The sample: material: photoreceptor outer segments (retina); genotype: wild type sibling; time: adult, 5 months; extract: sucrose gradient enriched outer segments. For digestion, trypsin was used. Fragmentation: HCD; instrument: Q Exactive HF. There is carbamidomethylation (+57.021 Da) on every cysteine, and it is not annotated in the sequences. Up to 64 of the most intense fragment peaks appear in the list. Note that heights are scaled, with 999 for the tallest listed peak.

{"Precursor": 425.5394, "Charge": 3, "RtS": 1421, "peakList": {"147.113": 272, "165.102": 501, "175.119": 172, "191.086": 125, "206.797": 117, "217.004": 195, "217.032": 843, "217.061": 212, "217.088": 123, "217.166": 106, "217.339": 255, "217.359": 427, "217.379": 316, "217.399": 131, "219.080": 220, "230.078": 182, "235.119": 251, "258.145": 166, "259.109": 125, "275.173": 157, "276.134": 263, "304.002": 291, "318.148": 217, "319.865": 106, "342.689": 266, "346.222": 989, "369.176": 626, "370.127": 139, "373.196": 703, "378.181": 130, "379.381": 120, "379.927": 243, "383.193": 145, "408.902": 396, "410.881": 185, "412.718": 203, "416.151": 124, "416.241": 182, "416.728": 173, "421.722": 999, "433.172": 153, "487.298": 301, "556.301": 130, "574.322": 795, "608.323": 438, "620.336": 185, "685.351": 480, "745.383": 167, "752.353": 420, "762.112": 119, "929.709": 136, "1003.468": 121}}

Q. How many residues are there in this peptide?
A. A total of 12 residues.

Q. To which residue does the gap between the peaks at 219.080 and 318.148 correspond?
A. Subtraction gives 99.068, which matches the residue mass of valine (V) (99.068).

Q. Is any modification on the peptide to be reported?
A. Yes. What should be reported: oxidation on M1.

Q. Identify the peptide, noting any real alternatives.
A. M[Oxidation]AVDPHSLSSSK
Match confidence: 98%

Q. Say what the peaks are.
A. 421.722 [y8++], 373.196 [y7++], 369.176 [b4-CH4SO], 608.323 [y6], 147.113 [y1], 219.080 [b2], 318.148 [b3], 412.718 [y8-H2O++], 745.383 [y7], 433.172 [b4], 383.193 [internal-AVDP], 191.086 [a2]

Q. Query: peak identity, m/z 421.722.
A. m/z 421.722 is labelled y8++, which refers to the last 8 residues (PHSLSSSK), charge 2+.

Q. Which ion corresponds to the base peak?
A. m/z 421.722 is labelled y8++, which refers to the last 8 residues (PHSLSSSK), charge 2+.